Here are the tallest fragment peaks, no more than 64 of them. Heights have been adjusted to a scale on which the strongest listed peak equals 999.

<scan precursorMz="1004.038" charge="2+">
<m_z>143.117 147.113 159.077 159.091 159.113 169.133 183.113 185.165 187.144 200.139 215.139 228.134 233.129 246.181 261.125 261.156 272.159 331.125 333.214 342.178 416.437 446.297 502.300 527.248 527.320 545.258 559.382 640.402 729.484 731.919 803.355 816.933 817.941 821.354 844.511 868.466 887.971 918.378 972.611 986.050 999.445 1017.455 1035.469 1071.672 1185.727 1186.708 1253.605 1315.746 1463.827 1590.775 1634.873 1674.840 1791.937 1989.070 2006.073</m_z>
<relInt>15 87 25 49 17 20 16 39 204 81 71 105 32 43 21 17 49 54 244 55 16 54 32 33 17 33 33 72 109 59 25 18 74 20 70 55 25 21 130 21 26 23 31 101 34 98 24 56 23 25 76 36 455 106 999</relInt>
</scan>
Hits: {"TLGTGDFEN(deam)VKDGLLISVK": "99%"}
Modifications: deamidation on N9
Explained intensity: 45%
Cleavages seen: 15 of 18
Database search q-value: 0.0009
Order taken from the database: T1-L2, G5-D6, G13-L14
Assigned peaks:
- 147.113: y1
- 159.077: int GT
- 187.144: a2
- 215.139: b2
- 246.181: y2
- 272.159: b3
- 331.125: int GTGD
- 333.214: y3
- 446.297: y4
- 527.248: b6-H2O
- 545.258: b6
- 559.382: y5
- 729.484: y7
- 731.919: y13++
- 803.355: b8-H2O
- 817.941: y15++
- 821.354: b8
- 844.511: y8
- 868.466: y16++
- 887.971: y17-H2O++
- 918.378: b9-H2O
- 972.611: y9
- 1017.455: b10-H2O
- 1035.469: b10
- 1071.672: y10
- 1186.708: y11
- 1315.746: y12
- 1634.873: y15
- 1674.840: b16

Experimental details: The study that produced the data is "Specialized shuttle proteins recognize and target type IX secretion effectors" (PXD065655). The sample was taken from Flavobacterium johnsoniae. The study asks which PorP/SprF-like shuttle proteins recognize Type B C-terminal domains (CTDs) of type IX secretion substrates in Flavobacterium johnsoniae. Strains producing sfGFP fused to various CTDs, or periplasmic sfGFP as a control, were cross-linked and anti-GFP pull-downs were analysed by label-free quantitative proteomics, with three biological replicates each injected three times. Sample conditions: strain: CJ1827 (streptomycin-resistant derivative of ATCC 17061); material: cell lysate; medium: Casitone Yeast Extract (CYE); extract: anti-GFP co-immunoprecipitation after DSSO cross-linking. Proteolytic enzyme: trypsin. Instrument: Q Exactive Plus. Fragments with a clear isotope pattern were recalculated as singly charged ions.